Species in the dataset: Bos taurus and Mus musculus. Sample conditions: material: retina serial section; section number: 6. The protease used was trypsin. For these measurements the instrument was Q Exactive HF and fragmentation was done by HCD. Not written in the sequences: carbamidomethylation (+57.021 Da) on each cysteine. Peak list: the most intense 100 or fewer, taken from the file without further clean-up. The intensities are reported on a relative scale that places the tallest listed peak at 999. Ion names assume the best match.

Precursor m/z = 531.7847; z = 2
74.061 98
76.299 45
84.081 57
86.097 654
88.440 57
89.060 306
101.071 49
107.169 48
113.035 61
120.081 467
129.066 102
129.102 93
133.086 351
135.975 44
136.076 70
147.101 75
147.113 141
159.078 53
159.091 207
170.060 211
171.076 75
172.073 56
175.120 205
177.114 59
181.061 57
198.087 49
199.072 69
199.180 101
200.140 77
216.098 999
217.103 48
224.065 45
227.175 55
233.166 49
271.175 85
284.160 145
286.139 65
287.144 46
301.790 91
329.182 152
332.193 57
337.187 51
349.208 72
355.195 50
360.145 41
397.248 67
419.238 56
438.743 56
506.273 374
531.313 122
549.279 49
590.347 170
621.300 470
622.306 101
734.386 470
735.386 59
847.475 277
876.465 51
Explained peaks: 175.120 [y1] | 419.238 [y3] | 506.273 [y4] | 621.300 [y5] | 734.386 [y6] | 847.475 [y7] | 216.098 [b2] | 329.182 [b3] | 271.175 [y2-NH3] | 198.087 [b2-H2O] | 199.072 [b2-NH3] | 74.061 [a1] | 199.180 [int II-CO] | 227.175 [int II] | 86.097 [Imm-L/I] | 217.103 [b2 M+1] | 622.306 [y5 M+1] | 735.386 [y6 M+1]
Possible identities: {"TNIIDSMLR": "secure"}
Modifications: none
Chemical formula: C44H79N13O15S
Theoretical neutral mass: 1061.5539 Da
Precursor error: +0.9 ppm
Matched intensity: 52%
Bond coverage: 6 of 8
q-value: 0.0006
Neutral mass: 1061.555 Da